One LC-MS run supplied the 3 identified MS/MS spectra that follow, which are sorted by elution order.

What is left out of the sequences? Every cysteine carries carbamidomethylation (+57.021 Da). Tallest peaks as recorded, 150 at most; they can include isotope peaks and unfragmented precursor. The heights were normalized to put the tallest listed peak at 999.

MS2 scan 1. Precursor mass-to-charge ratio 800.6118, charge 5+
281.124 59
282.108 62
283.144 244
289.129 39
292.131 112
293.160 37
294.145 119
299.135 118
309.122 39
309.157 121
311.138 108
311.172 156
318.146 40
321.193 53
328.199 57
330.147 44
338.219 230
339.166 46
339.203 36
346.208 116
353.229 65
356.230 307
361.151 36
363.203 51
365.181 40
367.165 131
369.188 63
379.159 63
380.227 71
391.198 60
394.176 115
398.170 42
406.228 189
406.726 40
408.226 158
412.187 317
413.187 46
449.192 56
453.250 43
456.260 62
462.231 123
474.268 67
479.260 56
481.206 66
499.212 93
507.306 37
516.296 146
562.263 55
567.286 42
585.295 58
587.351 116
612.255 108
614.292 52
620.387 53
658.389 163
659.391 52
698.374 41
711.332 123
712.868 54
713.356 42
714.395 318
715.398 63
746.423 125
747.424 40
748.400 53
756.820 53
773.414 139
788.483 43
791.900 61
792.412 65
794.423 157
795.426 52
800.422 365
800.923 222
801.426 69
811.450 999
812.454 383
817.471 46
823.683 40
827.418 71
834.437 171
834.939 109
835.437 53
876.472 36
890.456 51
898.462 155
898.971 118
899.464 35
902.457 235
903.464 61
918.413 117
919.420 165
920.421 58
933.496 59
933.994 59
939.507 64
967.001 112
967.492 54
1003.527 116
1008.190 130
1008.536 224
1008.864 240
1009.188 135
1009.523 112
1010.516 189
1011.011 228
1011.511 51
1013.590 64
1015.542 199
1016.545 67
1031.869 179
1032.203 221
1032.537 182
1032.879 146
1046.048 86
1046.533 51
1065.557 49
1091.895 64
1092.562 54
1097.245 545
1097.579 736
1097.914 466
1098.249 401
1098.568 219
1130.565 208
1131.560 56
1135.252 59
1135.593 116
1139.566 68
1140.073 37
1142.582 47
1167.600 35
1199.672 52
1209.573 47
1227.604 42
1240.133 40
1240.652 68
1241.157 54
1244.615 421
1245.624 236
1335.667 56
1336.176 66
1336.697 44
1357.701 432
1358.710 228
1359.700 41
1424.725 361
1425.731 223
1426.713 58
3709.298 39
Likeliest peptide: TFYSPNPVAPVRPAPQWASHQSRPPQYQPPTPLMR (prob. 99%)
Interpreted peaks:
- int SPN-H2O, 281.124
- y2-NH3, 289.129
- int SPN, 299.135
- int PNP, 309.157
- int NPV, 311.172
- int PVR, 353.229
- b3-H2O, 394.176
- int FYS, 398.170
- y7++, 406.228
- y7++ M+1, 406.726
- int PNPV, 408.226
- b3, 412.187
- b3 M+1, 413.187
- int PNPVA, 479.260
- b4-H2O, 481.206
- b4, 499.212
- y4, 516.296
- int PPQYQ, 614.292
- int PVAPVR, 620.387
- y12++, 712.868
- y6, 714.395
- y6 M+1, 715.398
- y7-NH3, 794.423
- y7-NH3 M+1, 795.426
- y7, 811.450
- y7 M+1, 812.454
- y14++, 834.437
- y14++ M+1, 834.939
- y14++ M+2, 835.437
- y15++, 898.462
- y15++ M+1, 898.971
- y8, 939.507
- y16++, 967.001
- y26+++, 1008.190
- y17++, 1010.516
- y17++ M+1, 1011.011
- y17++ M+2, 1011.511
- y27+++, 1031.869
- y27+++ M+1, 1032.203
- y27+++ M+2, 1032.537
- y27+++ M+3, 1032.879
- y18++, 1046.048
- y29+++, 1097.245
- y29+++ M+1, 1097.579
- y29+++ M+2, 1097.914
- y29+++ M+3, 1098.249
- y19-NH3++, 1130.565
- y30+++, 1135.252
- y30+++ M+1, 1135.593
- y31+++, 1167.600
- y23++, 1335.667
- y23++ M+1, 1336.176
- b24++, 1336.697
- y12, 1424.725
- y12 M+1, 1425.731

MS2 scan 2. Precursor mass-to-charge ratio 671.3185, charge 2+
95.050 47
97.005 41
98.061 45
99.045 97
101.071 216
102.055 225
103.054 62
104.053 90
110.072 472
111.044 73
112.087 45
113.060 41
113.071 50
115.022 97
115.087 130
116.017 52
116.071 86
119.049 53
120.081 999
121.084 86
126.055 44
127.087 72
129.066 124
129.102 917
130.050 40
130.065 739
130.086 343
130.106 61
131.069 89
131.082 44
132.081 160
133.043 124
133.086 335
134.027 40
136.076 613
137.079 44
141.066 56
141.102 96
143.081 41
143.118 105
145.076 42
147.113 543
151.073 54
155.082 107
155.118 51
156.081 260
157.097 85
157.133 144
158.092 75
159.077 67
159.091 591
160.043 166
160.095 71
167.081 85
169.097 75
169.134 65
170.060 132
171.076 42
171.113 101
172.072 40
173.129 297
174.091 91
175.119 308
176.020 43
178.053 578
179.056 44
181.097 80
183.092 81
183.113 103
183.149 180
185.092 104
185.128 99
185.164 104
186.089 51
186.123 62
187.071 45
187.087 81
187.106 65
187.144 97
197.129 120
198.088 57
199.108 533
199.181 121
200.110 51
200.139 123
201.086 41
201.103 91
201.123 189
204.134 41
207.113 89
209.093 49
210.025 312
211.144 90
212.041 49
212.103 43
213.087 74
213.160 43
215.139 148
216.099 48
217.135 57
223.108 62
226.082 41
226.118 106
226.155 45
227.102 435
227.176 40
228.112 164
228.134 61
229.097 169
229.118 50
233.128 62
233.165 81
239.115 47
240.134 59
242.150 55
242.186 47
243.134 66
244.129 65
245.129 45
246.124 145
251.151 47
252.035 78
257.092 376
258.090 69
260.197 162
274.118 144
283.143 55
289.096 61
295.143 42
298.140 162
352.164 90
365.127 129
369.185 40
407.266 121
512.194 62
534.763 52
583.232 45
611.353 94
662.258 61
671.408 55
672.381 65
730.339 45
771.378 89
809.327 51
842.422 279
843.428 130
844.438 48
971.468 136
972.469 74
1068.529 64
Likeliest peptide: WSPEACGFFIK (prob. 99%)
Interpreted peaks:
- Imm-E, 102.055
- Imm-F, 120.081
- Imm-F M+1, 121.084
- y1-H2O, 129.102
- y1-NH3, 130.086
- Imm-C(cam), 133.043
- y1, 147.113
- Imm-W, 159.091
- Imm-W M+1, 160.095
- y2-H2O, 242.186
- a2, 246.124
- y2, 260.197
- b2, 274.118
- int ACG, 289.096
- int PEA, 298.140
- int GFF, 352.164
- int CGF, 365.127
- y3, 407.266
- int CGFF, 512.194
- y9++, 534.763
- y5, 611.353
- int PEACGF, 662.258
- y6, 771.378
- y7, 842.422
- y7 M+1, 843.428
- y7 M+2, 844.438
- y8, 971.468
- y8 M+1, 972.469

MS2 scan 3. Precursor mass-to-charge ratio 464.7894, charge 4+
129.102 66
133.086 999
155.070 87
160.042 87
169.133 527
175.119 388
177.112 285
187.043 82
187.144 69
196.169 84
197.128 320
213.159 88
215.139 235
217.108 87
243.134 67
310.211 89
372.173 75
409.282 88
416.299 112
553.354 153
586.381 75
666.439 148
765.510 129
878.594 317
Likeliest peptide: VTLEELPPVLVLHLKR (prob. 90%)
Interpreted peaks:
- y1, 175.119
- int PVL, 310.211
- int LEE, 372.173
- int PVLV, 409.282
- y3, 416.299
- y4, 553.354
- y10++, 586.381
- y5, 666.439
- y6, 765.510
- y7, 878.594

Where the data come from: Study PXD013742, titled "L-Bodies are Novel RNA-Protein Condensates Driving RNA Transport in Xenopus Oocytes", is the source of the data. This sample is of Xenopus laevis origin. Formaldehyde cross-linked oocyte lysate, Sephacryl S400 size-exclusion, immunoprecipitation of void fractions, tryptic digestion, C18 Sep-Pak desalting; 90 min reversed-phase C18 gradient on Agilent 1200 HPLC with Q Exactive Plus. The sample: material: oocyte lysate, cross-linked, size-exclusion void-volume fractions; time: stage II oocyte. The protease used was trypsin.